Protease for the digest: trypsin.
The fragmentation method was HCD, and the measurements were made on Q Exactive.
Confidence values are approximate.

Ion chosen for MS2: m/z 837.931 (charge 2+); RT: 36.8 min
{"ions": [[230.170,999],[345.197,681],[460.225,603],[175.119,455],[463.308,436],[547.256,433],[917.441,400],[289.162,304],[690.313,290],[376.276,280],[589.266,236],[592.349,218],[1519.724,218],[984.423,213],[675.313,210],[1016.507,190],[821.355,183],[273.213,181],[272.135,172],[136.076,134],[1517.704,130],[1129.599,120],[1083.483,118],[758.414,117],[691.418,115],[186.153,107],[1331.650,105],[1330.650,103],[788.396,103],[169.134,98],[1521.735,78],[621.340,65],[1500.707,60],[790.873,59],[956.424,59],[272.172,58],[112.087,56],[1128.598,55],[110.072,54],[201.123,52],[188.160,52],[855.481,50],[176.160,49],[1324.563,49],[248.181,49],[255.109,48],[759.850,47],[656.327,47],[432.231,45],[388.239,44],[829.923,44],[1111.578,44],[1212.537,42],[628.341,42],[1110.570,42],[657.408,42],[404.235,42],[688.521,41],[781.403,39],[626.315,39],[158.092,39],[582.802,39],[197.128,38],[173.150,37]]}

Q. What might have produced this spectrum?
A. [TMT6plex]-DSDQLEVIQENR - 99%

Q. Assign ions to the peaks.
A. 175.12 (y1), 289.16 (y2), 758.41 (y6), 1128.60 (y9), 1330.65 (y11), 345.20 (b1), 432.23 (b2), 547.26 (b3), 675.31 (b4), 788.40 (b5), 917.44 (b6), 1016.51 (b7), 1129.60 (b8), 158.09 (y1-NH3), 272.14 (y2-NH3), 1111.58 (b8-H2O), 404.24 (a2), 112.09 (Imm-R-NH3), 230.17 (whole tag), 1331.65 (y11 M+1)

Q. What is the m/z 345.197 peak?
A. m/z 345.197, ion b1, the first residue (D), charge 1+.

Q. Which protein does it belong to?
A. E3 ubiquitin-protein ligase UBR4 (Ubr4, A2AN08), residues 1477 to 1488.